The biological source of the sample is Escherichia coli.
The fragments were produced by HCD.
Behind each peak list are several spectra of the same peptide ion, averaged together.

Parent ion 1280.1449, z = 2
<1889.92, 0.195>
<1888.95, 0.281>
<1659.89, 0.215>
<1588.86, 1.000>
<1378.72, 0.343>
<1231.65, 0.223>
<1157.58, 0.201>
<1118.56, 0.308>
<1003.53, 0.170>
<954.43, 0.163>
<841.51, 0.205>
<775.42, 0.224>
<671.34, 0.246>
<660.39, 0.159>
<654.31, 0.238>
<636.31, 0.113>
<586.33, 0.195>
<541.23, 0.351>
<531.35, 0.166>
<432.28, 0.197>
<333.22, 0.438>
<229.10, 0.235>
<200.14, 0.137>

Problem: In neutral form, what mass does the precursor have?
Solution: Neutral mass: 2558.275 Da; formula: (m/z − 1.00728) × 2.

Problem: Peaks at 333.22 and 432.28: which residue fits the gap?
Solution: The residue mass of valine (V) is 99.07, which matches the gap of 99.06.

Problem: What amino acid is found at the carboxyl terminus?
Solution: K, lysine.

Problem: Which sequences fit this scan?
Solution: TDINNLNDAPIFLDIDDEVVSVK
Reliability: firm
Could also be: none in contention

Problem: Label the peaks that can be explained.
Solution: 229.10 NN internal; 333.22 y3; 432.28 y4; 531.35 y5; 541.23 b5-NH3; 586.33 PIFLD internal; 654.31 b6-NH3; 660.39 y6; 671.34 b6; 775.42 y7; 954.43 b9-NH3; 1003.53 y9; 1118.56 y10; 1231.65 y11; 1378.72 y12; 1588.86 y14; 1659.89 y15; 1888.95 y17; 1889.92 y17 isotope